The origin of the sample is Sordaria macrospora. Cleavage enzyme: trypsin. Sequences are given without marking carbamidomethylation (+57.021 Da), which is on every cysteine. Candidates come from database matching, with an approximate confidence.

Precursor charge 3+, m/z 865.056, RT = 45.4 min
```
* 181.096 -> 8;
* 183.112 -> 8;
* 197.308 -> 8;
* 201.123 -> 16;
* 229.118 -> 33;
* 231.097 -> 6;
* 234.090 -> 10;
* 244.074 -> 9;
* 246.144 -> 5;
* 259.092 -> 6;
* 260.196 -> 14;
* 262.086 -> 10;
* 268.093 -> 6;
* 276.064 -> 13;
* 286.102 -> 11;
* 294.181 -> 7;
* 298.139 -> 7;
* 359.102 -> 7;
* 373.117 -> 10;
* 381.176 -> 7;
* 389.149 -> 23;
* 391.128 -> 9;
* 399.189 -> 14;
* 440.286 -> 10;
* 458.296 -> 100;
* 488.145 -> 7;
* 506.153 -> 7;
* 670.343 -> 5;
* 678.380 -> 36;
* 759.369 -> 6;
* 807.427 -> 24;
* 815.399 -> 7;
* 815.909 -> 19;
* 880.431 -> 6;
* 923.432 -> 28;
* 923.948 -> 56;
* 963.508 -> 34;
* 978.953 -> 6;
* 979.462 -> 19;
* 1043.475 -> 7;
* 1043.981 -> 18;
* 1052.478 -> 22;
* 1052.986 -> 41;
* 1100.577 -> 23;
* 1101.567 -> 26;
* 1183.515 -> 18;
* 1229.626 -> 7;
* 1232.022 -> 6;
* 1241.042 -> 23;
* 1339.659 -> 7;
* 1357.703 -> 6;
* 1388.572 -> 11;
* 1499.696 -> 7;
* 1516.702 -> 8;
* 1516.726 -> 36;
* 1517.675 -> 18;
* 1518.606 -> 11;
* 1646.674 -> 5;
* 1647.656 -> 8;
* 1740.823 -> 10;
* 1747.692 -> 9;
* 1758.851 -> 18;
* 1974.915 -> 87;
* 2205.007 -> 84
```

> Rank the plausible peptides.
IDCTEESELCQQHGVEGYPTLK - secure

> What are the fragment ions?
{"201.123": "a2", "229.118": "b2", "231.097": "TE internal", "234.090": "CT-CO internal", "244.074": "CT-H2O internal", "259.092": "EE internal", "260.196": "y2", "262.086": "CT internal", "276.064": "DC internal", "373.117": "CTE-H2O internal", "389.149": "b3", "391.128": "CTE internal", "440.286": "y4-H2O", "458.296": "y4", "506.153": "DCTE internal", "670.343": "y12-NH3++", "678.380": "y6", "807.427": "y7", "815.399": "y14++", "923.432": "y16++", "963.508": "y9", "978.953": "y17-H2O++", "979.462": "y17-NH3++", "1043.475": "y18-H2O++", "1043.981": "y18-NH3++", "1052.478": "y18++", "1052.986": "y18++ M+1", "1100.577": "y10", "1232.022": "y21-NH3++", "1339.659": "y12-NH3", "1499.696": "y13-NH3", "1516.726": "y13", "1740.823": "y15-H2O", "1758.851": "y15", "1974.915": "y17", "2205.007": "y19"}

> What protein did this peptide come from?
Protein disulfide-isomerase (SMACR_00384, A0A8S8ZR77), residues 77 to 98.

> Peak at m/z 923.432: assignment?
The ion y16++ accounts for m/z 923.432: the last 16 residues (SELCQQHGVEGYPTLK), charge 2+.